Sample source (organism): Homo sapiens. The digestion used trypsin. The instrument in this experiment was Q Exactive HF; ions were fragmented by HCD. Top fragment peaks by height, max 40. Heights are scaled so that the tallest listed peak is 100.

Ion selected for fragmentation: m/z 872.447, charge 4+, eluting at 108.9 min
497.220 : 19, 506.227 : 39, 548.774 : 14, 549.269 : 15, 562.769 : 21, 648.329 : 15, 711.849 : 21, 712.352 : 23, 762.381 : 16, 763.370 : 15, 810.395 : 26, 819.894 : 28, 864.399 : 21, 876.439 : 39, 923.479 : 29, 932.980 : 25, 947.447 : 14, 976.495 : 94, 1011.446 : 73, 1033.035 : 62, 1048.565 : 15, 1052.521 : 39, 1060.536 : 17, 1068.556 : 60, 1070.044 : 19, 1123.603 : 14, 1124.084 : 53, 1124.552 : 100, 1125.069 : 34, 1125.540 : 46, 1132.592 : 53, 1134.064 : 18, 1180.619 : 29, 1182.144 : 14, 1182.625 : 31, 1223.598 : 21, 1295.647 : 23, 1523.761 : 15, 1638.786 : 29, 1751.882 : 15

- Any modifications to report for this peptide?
  Yes. Reportable: oxidation on M9.

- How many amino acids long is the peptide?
  30 residues long.

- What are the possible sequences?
  FSADKVDTM[+15.9949]IVQAISLLDDLDKELNNYIMR
Reliability: high
Alternatives: none close

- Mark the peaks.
  - y16^2, 976.50
- b9, 1011.45
- y17^2, 1033.04
- y18^2, 1068.56
- y19-NH3^2, 1124.08
- y19^2, 1132.59
- y14^2, 876.44
- b9^2, 506.23
- y8, 1052.52
- y9, 1180.62
- y7, 923.48
- y13, 1638.79
- y13^2, 819.89
- y6, 810.40
- y15^2, 932.98
- b13^2 M+1, 712.35
- y10, 1295.65
- b13^2, 711.85
- b11, 1223.60
- b10^2, 562.77
- b9-H2O^2, 497.22
- b10-CH4SO, 1060.54
- y12^2, 762.38
- b6, 648.33
- y14, 1751.88
- b7, 763.37
- y12, 1523.76
- b5, 549.27
- b9-CH4SO, 947.45